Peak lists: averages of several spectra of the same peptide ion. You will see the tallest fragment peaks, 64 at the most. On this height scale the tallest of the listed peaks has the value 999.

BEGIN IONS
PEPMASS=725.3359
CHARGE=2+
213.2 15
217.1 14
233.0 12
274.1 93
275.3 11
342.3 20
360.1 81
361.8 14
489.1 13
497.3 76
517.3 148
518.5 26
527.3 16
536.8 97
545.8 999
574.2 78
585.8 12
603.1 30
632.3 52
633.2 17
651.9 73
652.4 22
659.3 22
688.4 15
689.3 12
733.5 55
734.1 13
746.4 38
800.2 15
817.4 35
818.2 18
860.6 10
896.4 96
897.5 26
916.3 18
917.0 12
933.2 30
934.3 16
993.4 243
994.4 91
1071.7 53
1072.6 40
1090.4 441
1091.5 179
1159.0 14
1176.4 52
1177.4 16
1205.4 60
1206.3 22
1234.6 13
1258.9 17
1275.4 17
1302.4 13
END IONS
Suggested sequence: FPDPPYTDNEVR, 99%
Mods: none | Molecular formula: C65H92N16O22 | Calculated monoisotopic mass: 1448.6572 Da | Explained intensity: 83% | Protein: Putative zinc protease mug138 (mug138, O14077) | Residues: 248-259 | Protein's organism: Schizosaccharomyces pombe
Peaks accounted for:
274.1	y2
342.3	b3-H2O
360.1	b3
497.3	y8²⁺
517.3	y4
536.8	y9-H2O²⁺
545.8	y9²⁺
603.1	y10²⁺
632.3	y5
633.2	y5+i
651.9	y11²⁺
733.5	y6
896.4	y7
897.5	y7+i
933.2	b8
934.3	b8+i
993.4	y8
994.4	y8+i
1090.4	y9
1091.5	y9+i
1176.4	b10
1177.4	b10+i
1205.4	y10
1206.3	y10+i

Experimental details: Source species: Schizosaccharomyces pombe. Note that fragmentation was by CID. Expect fragment mass errors of up to 0.5 m/z.